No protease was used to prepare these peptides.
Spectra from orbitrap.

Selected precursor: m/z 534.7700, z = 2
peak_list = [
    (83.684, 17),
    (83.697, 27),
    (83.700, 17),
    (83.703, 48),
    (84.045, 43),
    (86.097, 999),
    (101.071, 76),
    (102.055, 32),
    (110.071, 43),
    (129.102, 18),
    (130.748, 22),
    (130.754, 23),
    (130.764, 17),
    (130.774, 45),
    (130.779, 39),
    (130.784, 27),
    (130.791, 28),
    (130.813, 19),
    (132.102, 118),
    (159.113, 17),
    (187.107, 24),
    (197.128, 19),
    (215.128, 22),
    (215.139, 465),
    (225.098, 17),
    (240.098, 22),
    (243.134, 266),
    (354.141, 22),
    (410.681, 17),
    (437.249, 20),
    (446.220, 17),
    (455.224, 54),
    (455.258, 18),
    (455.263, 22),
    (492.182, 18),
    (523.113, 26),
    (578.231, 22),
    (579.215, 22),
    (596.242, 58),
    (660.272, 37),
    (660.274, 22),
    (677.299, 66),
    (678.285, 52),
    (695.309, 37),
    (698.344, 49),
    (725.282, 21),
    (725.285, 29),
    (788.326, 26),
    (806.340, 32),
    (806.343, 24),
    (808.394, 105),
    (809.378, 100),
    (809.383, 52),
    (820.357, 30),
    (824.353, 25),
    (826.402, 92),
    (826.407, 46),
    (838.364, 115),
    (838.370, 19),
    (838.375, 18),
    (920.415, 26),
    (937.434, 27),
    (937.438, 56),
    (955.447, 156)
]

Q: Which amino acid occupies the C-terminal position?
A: Leucine or isoleucine [L/I].

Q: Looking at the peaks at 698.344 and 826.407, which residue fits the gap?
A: The interval measures 128.063 and matches glutamine (Q), residue mass 128.059.

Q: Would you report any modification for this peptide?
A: Nope.

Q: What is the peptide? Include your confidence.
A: IEQNEHSVI - 99%

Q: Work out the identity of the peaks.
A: y1 (132.102), y4 (455.263), y6 (698.344), y7 (826.407), y8 (955.447), b2 (243.134), b7 (838.370), b8 (937.438), y4-H2O (437.249), y7-H2O (808.394), y7-NH3 (809.378), b7-H2O (820.357), b7-H2O++ (410.681), b8-NH3 (920.415), a2 (215.139), int(SV-CO) (159.113), int(SV) (187.107), int(HS) (225.098), int(EHS) (354.141), immonium E-H2O (84.045), immonium L/I (86.097), immonium Q (101.071), immonium E (102.055), immonium H (110.071)